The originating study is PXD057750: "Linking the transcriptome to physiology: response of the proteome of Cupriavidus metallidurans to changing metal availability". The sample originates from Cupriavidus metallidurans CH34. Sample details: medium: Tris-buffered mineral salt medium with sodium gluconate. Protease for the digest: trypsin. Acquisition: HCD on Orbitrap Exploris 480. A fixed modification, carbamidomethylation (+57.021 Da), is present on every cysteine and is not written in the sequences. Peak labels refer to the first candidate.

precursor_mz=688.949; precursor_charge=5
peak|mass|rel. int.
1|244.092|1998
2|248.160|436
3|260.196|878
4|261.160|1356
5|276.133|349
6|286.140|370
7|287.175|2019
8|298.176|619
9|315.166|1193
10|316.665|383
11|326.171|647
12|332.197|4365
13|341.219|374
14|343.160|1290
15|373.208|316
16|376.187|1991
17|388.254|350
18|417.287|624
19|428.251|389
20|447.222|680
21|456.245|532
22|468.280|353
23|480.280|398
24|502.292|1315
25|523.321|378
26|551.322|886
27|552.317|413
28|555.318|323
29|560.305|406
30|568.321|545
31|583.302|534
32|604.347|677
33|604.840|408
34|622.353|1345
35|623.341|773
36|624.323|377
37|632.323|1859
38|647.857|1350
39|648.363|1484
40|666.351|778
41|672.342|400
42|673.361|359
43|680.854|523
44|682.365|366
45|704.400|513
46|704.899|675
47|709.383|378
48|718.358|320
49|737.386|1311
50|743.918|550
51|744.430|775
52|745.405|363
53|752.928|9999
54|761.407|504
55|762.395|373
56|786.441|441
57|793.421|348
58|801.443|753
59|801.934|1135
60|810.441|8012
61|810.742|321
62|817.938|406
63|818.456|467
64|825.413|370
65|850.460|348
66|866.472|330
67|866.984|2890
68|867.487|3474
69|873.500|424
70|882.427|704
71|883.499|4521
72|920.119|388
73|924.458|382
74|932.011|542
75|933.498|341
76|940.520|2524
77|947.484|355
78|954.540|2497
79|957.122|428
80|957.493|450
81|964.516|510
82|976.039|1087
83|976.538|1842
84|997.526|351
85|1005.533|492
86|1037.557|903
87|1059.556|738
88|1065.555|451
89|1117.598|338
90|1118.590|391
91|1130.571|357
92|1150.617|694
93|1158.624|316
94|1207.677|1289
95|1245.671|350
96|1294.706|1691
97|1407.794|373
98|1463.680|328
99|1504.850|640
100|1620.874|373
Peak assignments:
  248.160 y2 +TK
  632.323 y6
  316.665 y6^2
  873.500 y8 +LK
  1059.556 y10 +AD
  1158.624 y11 +V
  761.407 y14^2 +PEH
  817.938 y15^2 +L
  947.484 y18^2 +SGD
  882.427 y25^3
  920.119 y26^3 +L
  244.092 b3 +AGD
  343.160 b4 +V
  456.245 b5 +I
  555.318 b6 +V
  428.251 y8-H2O^2
  666.351 b7-NH3
  315.166 a4
Likeliest peptide: AGDVIVQLGDDVIDHSGDLPEHVADLKPGTETK (confidence 90%)
Molecular formula: C148H238N40O54
Bond coverage: 14 of 32
Protein match: Probable periplasmic serine endoprotease DegP-like (degP, Q1LH84)
Position in protein: 334-366
Protein's organism: Cupriavidus metallidurans
Measured neutral mass: 3439.709 Da
Order not shown by the fragments: A1-D3, G9-H15, S16-D18, P20-H22, A24-D25, L26-K27, P28-E31, T32-K33